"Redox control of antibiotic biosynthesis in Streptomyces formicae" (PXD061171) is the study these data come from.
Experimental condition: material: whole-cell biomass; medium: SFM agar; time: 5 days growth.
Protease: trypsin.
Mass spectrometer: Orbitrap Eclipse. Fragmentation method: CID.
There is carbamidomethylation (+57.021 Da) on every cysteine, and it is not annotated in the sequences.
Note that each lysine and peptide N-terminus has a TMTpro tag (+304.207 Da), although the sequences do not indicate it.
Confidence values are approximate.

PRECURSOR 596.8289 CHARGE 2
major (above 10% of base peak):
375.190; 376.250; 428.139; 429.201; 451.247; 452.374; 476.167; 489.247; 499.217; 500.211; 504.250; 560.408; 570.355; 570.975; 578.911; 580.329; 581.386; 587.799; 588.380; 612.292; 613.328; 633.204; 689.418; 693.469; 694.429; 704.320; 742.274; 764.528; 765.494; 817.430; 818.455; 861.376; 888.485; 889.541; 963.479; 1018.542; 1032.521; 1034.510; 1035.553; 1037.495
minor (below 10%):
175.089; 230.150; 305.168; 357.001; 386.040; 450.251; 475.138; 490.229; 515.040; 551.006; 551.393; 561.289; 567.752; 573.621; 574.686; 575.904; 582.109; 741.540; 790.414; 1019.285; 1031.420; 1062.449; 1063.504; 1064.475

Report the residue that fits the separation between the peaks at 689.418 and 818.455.
Observed 129.037, residue mass 129.043, matched to glutamate (E).

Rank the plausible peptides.
AIAEEAER
Chance of being right: 99%

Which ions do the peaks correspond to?
y3 375.19, y4 504.25, y6 704.32, y7 817.43, b1 376.25, b4 689.42, b5 818.46, b7 1018.54

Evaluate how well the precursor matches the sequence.
theoretical_mz=596.8283; error=+1.0 ppm.

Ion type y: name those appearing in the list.
y3, y4, y6 and y7.